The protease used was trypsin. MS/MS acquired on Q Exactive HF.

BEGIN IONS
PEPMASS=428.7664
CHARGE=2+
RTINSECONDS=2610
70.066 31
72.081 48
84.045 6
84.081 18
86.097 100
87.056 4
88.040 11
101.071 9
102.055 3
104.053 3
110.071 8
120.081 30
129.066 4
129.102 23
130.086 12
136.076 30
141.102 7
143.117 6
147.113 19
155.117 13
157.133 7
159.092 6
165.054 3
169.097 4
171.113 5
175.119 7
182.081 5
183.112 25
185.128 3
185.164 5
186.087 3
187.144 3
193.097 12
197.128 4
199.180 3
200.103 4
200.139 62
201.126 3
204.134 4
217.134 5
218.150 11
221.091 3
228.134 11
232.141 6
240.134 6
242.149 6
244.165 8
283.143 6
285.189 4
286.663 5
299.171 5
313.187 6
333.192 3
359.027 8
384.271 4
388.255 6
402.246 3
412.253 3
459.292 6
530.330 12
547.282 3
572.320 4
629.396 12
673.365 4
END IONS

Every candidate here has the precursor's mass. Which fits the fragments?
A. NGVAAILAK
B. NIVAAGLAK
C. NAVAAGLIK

B: NIVAAGLAK.

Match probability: 99%
Annotation:
ion	m/z
V immonium	72.081
K-NH3 immonium	84.081
L/I immonium	86.097
a1	87.056
AG-CO internal	101.071
AG internal	129.066
y1-H2O	129.102
y1-NH3	130.086
VA-CO internal	143.117
y1	147.113
LA-CO internal	157.133
VA internal	171.113
LA internal	185.128
AAG internal	200.103
a2	200.139
y2-NH3	201.126
y2	218.150
b2	228.134
VAA internal	242.149
VAAG internal	299.171
AAGL internal	313.187
y4	388.255
y5	459.292
y6	530.330
y7	629.396